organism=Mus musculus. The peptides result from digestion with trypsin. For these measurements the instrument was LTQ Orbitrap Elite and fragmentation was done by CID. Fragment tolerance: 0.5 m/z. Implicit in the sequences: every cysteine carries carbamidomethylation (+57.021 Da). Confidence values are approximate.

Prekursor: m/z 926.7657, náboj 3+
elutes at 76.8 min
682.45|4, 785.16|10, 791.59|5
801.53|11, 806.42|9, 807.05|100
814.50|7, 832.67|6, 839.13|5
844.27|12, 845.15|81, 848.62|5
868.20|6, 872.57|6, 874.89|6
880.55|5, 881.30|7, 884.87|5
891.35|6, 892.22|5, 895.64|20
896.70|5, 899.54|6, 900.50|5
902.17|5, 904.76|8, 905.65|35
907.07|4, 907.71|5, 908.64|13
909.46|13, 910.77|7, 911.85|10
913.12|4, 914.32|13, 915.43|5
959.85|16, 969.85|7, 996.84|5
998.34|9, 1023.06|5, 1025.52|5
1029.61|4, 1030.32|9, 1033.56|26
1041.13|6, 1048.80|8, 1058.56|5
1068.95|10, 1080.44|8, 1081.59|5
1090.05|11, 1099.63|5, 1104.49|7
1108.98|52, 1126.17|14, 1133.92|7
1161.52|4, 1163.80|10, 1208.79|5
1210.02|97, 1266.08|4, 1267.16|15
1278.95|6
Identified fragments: 844.27 y6, 959.85 y16^2, 1033.56 y17^2 +F, 1068.95 y18^2 +A, 1126.17 y19^2 +N, 1161.52 y20^2 +A, 1210.02 y21^2 +P, 807.05 y21^3, 845.15 y22^3 +L
Candidates:
- FVLPANAFASPLQNPDN[Deamidated]HCFCTEK (prob. 0.55)
- anything else (prob. 0.45)
Measured neutral mass: 2777.275 Da